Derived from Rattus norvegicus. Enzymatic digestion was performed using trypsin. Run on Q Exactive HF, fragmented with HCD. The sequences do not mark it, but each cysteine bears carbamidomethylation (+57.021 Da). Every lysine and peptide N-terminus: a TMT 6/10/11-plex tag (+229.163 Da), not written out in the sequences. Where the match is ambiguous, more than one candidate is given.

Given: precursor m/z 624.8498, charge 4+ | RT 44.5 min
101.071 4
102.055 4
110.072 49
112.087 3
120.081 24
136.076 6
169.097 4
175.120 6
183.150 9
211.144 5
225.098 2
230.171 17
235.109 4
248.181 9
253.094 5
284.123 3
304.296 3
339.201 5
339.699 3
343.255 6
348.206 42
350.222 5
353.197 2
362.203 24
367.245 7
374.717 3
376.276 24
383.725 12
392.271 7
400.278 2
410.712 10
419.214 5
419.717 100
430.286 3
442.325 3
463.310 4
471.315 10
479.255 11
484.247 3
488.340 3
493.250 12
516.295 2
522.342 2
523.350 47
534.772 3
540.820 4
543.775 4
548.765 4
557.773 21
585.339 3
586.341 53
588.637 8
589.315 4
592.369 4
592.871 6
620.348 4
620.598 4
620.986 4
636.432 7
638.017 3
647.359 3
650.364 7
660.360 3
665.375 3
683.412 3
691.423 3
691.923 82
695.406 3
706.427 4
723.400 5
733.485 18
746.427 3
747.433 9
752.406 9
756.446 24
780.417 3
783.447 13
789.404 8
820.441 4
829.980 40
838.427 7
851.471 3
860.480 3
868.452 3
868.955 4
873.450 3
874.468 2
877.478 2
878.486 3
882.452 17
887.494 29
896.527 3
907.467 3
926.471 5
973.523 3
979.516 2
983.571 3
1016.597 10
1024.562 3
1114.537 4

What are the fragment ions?
  376.276 y(1)
  523.350 y(2)
  636.432 y(3)
  733.485 y(4)
  367.245 y(4)^2
  1016.597 y(7)
  691.923 y(10)^2
  756.446 y(11)^2
  829.980 y(12)^2
  887.494 y(13)^2
  343.255 b(1)
  471.315 b(2)
  586.341 b(3)
  723.400 b(4)
  362.203 b(4)^2
  838.427 b(5)
  419.717 b(5)^2
  493.250 b(6)^2
  1114.537 b(7)
  557.773 b(7)^2
  882.452 b(13)^2
  588.637 b(13)^3
  620.986 b(14)^3
  683.412 y(10)-NH3^2
  747.433 y(11)-H2O^2
  878.486 y(13)-H2O^2
  353.197 b(4)-H2O^2
  410.712 b(5)-H2O^2
  484.247 b(6)-H2O^2
  548.765 b(7)-H2O^2
  780.417 b(11)-H2O^2
  873.450 b(13)-H2O^2
  695.406 a(4)
  620.348 p-H2O^4
  183.150 internal PL-CO
  211.144 internal PL
  225.098 internal DH-CO
  253.094 internal DH
  284.123 internal PGE
  650.364 internal PLRPGE
  101.071 imm(Q)
  102.055 imm(E)
  110.072 imm(H)
  112.087 imm(R-NH3)
  120.081 imm(F)
  230.171 intact tag
  620.598 p-H2O^4+i

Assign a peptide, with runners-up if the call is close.
1. LQDHDFEPLRPGEPIFK, 0.99

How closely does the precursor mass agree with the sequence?
The error is +4.9 ppm, given a calculated m/z of 624.8467.

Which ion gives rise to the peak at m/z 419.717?
m/z 419.717 is assigned as b(5)^2, that is, the first 5 residues (LQDHD), charge 2+.

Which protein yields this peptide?
N-acyl-aromatic-L-amino acid amidohydrolase (carboxylate-forming) (Acy3, Q5M876), residues 247 to 263.

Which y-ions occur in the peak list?
y1, y2, y3, y4, y7, y10, y11, y12 and y13.